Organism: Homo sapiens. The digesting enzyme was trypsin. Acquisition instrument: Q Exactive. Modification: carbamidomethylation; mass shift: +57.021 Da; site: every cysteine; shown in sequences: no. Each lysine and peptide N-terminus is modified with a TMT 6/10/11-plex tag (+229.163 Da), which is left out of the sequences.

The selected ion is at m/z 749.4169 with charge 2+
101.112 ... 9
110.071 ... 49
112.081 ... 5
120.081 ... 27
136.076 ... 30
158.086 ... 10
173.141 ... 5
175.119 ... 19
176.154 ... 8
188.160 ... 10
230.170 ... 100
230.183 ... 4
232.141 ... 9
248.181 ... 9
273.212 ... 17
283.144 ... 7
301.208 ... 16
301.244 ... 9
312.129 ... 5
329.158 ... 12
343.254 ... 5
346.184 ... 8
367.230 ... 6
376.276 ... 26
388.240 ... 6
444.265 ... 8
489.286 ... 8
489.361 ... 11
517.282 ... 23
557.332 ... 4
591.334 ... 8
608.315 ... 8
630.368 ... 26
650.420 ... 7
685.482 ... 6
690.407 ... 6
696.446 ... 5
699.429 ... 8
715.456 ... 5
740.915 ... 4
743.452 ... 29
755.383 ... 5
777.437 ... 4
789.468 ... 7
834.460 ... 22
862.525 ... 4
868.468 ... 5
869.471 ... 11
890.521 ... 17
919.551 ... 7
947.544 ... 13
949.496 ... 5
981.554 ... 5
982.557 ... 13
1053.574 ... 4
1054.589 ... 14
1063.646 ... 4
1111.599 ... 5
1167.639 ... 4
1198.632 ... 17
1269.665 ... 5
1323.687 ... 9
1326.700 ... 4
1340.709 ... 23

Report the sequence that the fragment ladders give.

Neutral mass 1496.819 Da (precursor m/z 749.4169, 2+).

y ladder from the C-terminus, baseline water + proton = 19.018:
y1 175.119: +156.101 = R
y2 232.141: +57.022 = G
y3 346.184: +114.043 = N
y5 608.315: +262.131 = maybe V + Y; order not shown
y6 755.383: +147.068 = F
y7 868.468: +113.085 = L/I
y8 981.554: +113.086 = L/I
Last y ion to MH+: 516.27 = maybe T + W, after taking off the terminal +229.16; order not shown

We read the b series from the N-terminus, starting from a proton (1.007):
b1 301.208: +300.201 = A with the terminal +229.16
b2 388.240: +87.032 = S
b3 517.282: +129.042 = E
b4 630.368: +113.086 = L/I
b5 743.452: +113.084 = L/I
b6 890.521: +147.069 = F
b7 1053.574: +163.053 = Y

Joining the ladders at b 1053.574 and y 346.184: 99.08 = V

The matched peptide reads ASELLFYVNGR and has a calculated mass of 1496.819 Da. Note that the steps do not separate L from I.

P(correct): 99%
Ions assigned:
ion	m/z
whole tag	230.170
imm. Y	136.076
b5	743.452
imm. F	120.081
b4	630.368
b3	517.282
y1	175.119
a1	273.212
b6	890.521
b1	301.208
y3-NH3	329.158
y2	232.141
y5	608.315
a3	489.286
y3	346.184
b2	388.240
y7	868.468
a5	715.456
y6	755.383
y8	981.554
b7	1053.574
a6	862.525